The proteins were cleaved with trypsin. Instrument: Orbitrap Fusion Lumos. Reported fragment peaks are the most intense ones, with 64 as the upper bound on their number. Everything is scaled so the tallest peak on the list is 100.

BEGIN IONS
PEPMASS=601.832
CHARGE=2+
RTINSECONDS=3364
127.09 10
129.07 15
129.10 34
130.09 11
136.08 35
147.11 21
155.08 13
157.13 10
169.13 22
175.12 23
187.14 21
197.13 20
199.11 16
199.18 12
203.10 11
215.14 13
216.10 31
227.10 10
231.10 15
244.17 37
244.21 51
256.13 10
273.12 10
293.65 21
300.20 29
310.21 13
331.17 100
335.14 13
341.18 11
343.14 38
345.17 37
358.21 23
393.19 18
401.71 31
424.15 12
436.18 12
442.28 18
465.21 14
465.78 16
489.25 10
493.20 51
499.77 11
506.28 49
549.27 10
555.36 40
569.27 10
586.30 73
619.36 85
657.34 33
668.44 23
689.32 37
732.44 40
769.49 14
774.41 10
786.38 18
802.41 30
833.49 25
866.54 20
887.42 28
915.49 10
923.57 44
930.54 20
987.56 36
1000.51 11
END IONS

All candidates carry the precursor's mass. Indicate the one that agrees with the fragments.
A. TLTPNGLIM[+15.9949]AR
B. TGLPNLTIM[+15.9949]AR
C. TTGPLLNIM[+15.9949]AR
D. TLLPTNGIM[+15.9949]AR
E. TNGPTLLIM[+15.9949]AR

E; TNGPTLLIM[+15.9949]AR. Count of matched b and y ions: 5 for A, 3 for B, 4 for C, 4 for D and 11 for E.

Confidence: very strong, 99%
Annotated peaks: y1 (175.12) | b2 (216.10) | int. GPT (256.13) | b3 (273.12) | y6-NH3^2+ (358.21) | y3 (393.19) | y4-CH4SO (442.28) | y8^2+ (465.78) | y4-NH3 (489.25) | y4 (506.28) | y5-CH4SO (555.36) | y5 (619.36) | y6-CH4SO (668.44) | y6 (732.44) | y7-CH4SO (769.49) | y7 (833.49) | y8-CH4SO (866.54) | y9-CH4SO (923.57) | y8 (930.54) | y9 (987.56)